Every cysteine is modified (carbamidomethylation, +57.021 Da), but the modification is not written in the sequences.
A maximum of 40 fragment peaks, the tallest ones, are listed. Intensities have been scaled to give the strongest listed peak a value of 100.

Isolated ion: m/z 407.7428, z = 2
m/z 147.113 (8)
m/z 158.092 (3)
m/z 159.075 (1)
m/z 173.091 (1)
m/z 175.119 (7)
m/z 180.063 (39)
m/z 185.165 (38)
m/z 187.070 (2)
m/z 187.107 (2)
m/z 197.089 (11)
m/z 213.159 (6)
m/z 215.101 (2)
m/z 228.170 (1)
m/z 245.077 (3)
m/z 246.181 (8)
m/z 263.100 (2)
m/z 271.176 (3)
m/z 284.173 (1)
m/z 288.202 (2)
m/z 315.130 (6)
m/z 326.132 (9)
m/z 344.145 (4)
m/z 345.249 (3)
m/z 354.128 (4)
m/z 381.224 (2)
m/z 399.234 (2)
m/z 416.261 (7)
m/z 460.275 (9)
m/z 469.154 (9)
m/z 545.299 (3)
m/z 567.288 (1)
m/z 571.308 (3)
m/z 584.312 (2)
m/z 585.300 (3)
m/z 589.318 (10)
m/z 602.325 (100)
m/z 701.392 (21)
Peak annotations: 175.119 y1 | 288.202 y2 | 416.261 y3 | 545.299 y4 | 602.325 y5 | 701.392 y6 | 213.159 b2 | 158.092 y1-NH3 | 271.176 y2-NH3 | 584.312 y5-H2O | 585.300 y5-NH3 | 185.165 a2 | 399.234 p-NH3 2+ | 159.075 internal GE-CO | 187.070 internal GE | 315.130 internal GEQ
ID: LVGEQLR - strong, 95%
Formula: C35H63N11O11 | Mass error: +0.2 ppm | Share of listed intensity explained: 61% | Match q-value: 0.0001 | From protein: HEPN domain-containing protein (B9G79_14565, A0A1Z3NB55)

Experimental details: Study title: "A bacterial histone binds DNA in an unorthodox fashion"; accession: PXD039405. Conditions of this sample: organism: Bdellovibrio bacteriovorus; material: cells; extract: whole cell extract; method: Q Exactive, HCD, 120 min gradient. Peptides were generated by digestion with trypsin. The experiment used HCD for fragmentation.